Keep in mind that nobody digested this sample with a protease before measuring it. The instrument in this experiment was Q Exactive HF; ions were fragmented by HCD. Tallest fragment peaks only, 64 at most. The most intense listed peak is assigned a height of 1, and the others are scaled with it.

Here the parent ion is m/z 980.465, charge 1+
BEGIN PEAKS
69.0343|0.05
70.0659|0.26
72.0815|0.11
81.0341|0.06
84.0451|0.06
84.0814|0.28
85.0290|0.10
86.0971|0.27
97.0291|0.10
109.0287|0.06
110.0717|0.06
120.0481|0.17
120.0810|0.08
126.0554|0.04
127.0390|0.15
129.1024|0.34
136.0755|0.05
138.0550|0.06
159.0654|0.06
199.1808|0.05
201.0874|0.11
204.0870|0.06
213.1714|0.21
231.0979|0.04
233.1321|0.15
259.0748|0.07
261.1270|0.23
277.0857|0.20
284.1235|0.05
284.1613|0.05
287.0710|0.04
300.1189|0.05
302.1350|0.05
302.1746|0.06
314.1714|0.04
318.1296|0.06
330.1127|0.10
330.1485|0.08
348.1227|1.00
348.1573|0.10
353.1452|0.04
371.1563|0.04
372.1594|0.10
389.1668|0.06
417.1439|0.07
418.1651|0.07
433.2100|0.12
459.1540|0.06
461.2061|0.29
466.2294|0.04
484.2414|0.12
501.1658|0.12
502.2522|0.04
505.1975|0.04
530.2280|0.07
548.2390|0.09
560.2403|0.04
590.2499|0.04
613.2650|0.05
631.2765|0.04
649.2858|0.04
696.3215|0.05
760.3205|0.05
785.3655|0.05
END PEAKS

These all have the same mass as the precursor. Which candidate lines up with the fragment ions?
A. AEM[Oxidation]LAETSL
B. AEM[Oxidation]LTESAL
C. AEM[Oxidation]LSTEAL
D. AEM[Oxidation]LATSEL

(C)
b and y ions that find a matching peak: 3 for A, 3 for B, 5 for C and 3 for D.

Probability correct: 98%
Peak labels: 84.0451 = imm E-H2O | 86.0971 = imm L/I | 201.0874 = b2 | 284.1235 = b3-CH4SO | 300.1189 = internal STE-H2O | 302.1350 = internal TEA | 314.1714 = y3-H2O | 318.1296 = internal STE | 330.1485 = internal M[Oxidation]LS-H2O | 348.1227 = b3 | 348.1573 = internal M[Oxidation]LS | 389.1668 = internal STEA | 433.2100 = a4 | 461.2061 = b4 | 484.2414 = b5-CH4SO | 502.2522 = y5-H2O | 530.2280 = b5-H2O | 548.2390 = b5 | 631.2765 = b6-H2O | 649.2858 = b6 | 760.3205 = b7-H2O | 785.3655 = b8-CH4SO